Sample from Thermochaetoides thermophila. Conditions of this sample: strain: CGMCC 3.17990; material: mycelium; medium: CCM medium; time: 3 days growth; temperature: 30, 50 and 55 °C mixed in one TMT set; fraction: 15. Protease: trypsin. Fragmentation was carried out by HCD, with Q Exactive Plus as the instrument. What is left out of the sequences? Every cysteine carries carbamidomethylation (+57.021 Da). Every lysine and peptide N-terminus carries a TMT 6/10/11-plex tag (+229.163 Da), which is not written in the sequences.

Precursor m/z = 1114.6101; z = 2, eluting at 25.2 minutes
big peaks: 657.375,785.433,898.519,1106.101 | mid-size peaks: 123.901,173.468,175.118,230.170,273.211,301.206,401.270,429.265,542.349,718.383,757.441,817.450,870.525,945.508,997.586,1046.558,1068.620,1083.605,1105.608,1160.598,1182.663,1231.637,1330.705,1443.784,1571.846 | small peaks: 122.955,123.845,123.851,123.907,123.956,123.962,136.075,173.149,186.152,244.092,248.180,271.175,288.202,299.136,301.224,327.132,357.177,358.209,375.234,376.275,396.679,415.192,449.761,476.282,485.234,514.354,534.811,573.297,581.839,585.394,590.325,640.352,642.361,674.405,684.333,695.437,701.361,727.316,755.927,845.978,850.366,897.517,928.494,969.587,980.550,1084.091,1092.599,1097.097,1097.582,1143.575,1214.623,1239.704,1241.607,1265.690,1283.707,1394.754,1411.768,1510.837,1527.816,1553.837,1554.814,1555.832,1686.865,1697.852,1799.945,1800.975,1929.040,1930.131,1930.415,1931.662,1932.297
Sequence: AQLDQLVANTQVQNTSIR
Reliability: very strong
Lower-ranked matches: none
Modifications: only the fixed ones; Elemental formula: C91[13C]4H163N28[15N]O32; Monoisotopic mass: 2227.2123 Da; Mass error: -3.0 ppm; Intensity explained: 80%; Bond coverage: 17 of 17; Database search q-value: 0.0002; Protein match: t-SNARE coiled-coil homology domain-containing protein (CTHT_0062890, G0SE89)
Fragment annotation: {"y1+": 175.118, "whole tag": 230.170, "internal DQ": 244.092, "y2-NH3+": 271.175, "a1+": 273.211, "y2+": 288.202, "b1+": 301.206, "internal QLD": 357.177, "y3-NH3+": 358.209, "y3+": 375.234, "a2+": 401.270, "internal ANTQ": 415.192, "b2+": 429.265, "y4+": 476.282, "internal QLDQ": 485.234, "a3+": 514.354, "b3+": 542.349, "y5-NH3+": 573.297, "y5+": 590.325, "b4-NH3+": 640.352, "b4+": 657.375, "y6-NH3+": 701.361, "y6+": 718.383, "a5+": 757.441, "b5+": 785.433, "y7+": 817.450, "a6+": 870.525, "b6+": 898.519, "y8+": 945.508, "a7+": 969.587, "b7-NH3+": 980.550, "b7+": 997.586, "y9+": 1046.558, "b8+": 1068.620, "p-H2O++": 1105.608, "p-NH3++": 1106.101, "y10-NH3+": 1143.575, "y10+": 1160.598, "b9+": 1182.663, "y11+": 1231.637, "b10+": 1283.707, "y12+": 1330.705, "b11-NH3+": 1394.754, "b11+": 1411.768, "y13+": 1443.784, "b12+": 1510.837, "y14-H2O+": 1553.837, "y14-NH3+": 1554.814, "y14+": 1571.846, "y15+": 1686.865, "y16+": 1799.945}